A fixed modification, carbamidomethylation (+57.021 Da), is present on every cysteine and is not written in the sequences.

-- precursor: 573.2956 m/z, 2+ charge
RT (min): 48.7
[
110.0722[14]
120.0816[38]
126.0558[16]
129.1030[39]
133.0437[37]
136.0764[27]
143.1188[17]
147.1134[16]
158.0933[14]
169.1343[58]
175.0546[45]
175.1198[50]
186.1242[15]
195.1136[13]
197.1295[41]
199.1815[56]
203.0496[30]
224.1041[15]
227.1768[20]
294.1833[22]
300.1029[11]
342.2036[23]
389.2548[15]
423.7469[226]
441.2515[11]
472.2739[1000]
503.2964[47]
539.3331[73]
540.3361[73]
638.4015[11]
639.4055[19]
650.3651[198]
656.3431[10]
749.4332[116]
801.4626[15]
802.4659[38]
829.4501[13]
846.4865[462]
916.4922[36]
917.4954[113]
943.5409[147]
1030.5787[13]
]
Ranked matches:
  [Acetyl]-CPPVFNTLR: confident
Chemical formula: C51H80N14O14S | Calculated monoisotopic mass: 1144.5699 Da | Bonds covered: 7 of 8 | From protein: N-alpha-acetyltransferase 15, NatA auxiliary subunit (NAA15, Q9BXJ9) | Location: 322-330 | Organism: Homo sapiens | Precursor neutral mass: 1144.577 Da | Stretches of unproven order: T7-L8
Marked peaks:
mz,ion
472.27,y8++
846.49,y7
423.75,y7++
650.37,y5
943.54,y8
749.43,y6
169.13,int(PV-CO)
175.12,y1
503.30,y4
175.05,a1
197.13,int(PV)
120.08,imm F
133.04,imm C(cam)
203.05,b1
294.18,int(PPV)
389.25,y3
158.09,y1-NH3
195.11,int(PP)
441.25,int(PPVF)
300.10,b2
656.34,int(PPVFNT)

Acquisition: Biological source: Homo sapiens. Frag. method: HCD.